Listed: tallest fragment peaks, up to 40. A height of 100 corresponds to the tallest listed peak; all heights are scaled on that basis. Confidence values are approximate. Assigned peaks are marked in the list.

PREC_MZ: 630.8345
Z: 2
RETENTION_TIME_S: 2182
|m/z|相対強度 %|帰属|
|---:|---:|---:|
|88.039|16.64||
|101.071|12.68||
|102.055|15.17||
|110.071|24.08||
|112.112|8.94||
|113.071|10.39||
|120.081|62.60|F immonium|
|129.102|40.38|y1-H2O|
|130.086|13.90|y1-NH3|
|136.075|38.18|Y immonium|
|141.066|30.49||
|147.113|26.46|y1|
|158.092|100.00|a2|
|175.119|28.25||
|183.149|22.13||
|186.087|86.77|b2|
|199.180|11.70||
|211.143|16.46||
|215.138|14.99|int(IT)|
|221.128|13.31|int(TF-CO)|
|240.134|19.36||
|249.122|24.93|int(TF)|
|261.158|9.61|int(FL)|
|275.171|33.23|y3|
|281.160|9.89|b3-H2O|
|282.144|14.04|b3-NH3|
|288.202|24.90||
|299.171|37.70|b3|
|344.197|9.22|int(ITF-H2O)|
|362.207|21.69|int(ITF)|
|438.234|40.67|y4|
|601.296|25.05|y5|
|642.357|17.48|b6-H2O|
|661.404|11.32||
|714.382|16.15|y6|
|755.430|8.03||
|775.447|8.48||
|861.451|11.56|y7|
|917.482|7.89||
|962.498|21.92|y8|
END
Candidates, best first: {"NAITFLYYGAK": "confident"}
Mods: none
Precursor error: -0.5 ppm
Cleavages seen: 8 of 10
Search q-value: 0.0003
Source protein: RHO1 GDP-GTP exchange protein 2 (ROM2, P51862)
Location: 975-985
Protein's organism: Saccharomyces cerevisiae
Residues the ladder does not order: N1-A2, G9-A10

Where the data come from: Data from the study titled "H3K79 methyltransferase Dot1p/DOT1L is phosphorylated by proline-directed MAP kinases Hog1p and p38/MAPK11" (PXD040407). Species: Saccharomyces cerevisiae. Recorded for this sample: material: purified Dot1p protein (gel band). Protease: trypsin. Mass spectrometer: Q Exactive HF.